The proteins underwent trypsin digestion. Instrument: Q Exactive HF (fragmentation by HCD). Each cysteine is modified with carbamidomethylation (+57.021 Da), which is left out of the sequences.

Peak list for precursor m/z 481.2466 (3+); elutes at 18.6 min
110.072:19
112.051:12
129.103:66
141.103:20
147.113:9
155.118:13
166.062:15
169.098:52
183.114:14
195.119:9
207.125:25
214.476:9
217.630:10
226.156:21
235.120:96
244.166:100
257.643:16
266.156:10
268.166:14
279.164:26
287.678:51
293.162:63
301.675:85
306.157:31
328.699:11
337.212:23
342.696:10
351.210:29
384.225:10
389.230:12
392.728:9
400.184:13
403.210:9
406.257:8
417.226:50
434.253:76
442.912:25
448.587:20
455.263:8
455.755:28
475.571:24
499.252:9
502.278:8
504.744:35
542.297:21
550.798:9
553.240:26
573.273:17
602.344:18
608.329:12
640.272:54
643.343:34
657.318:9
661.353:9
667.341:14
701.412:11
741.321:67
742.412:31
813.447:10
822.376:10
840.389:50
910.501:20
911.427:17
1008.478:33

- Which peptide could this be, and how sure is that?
  KAPHPAVTSAGT(+79.97)PK (0.99)

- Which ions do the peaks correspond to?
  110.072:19 immonium H
112.051:12 ?
129.103:66 y1-H2O
141.103:20 int. AP-CO
147.113:9 y1
155.118:13 ?
166.062:15 ?
169.098:52 int. AP
183.114:14 b2-NH3
195.119:9 ?
207.125:25 int. PH-CO
214.476:9 ?
217.630:10 b4++
226.156:21 y2-H2O
235.120:96 int. PH
244.166:100 y2
257.643:16 b5-NH3++
266.156:10 b5++
268.166:14 int. PAV
279.164:26 ?
287.678:51 ?
293.162:63 b6-NH3++
301.675:85 b6++
306.157:31 int. APH
328.699:11 ?
337.212:23 ?
342.696:10 b7-NH3++
351.210:29 b7++
384.225:10 y4-H3PO4
389.230:12 ?
392.728:9 b8-H2O++
400.184:13 ?
403.210:9 int. APHP
406.257:8 a4
417.226:50 b4-NH3
434.253:76 b4
442.912:25 ?
448.587:20 p-H3PO4+++
455.263:8 y5-H3PO4
455.755:28 y10-H3PO4++
475.571:24 p-NH3+++
499.252:9 ?
502.278:8 int. PHPAV
504.744:35 y10++
542.297:21 y6-H3PO4
550.798:9 b12-H3PO4++
553.240:26 y5
573.273:17 y11++
602.344:18 b6
608.329:12 y13-H3PO4++
640.272:54 y6
643.343:34 y7-H3PO4
657.318:9 y13++
661.353:9 ?
667.341:14 ?
701.412:11 b7
741.321:67 y7
742.412:31 y8-H3PO4
813.447:10 y9-H3PO4
822.376:10 y8-H2O
840.389:50 y8
910.501:20 y10-H3PO4
911.427:17 y9
1008.478:33 y10

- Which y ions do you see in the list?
  y1, y2, y5, y6, y7, y8, y9, y10, y11 and y13.

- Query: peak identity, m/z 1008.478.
  m/z 1008.478: y10, the last 10 residues (PAVTSAGTPK), charge 1+.

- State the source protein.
  Cyclin-dependent kinase 5 activator 1 (CDK5R1, Q15078), residues 127 to 140.

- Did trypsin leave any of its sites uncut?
  1 found, after K1.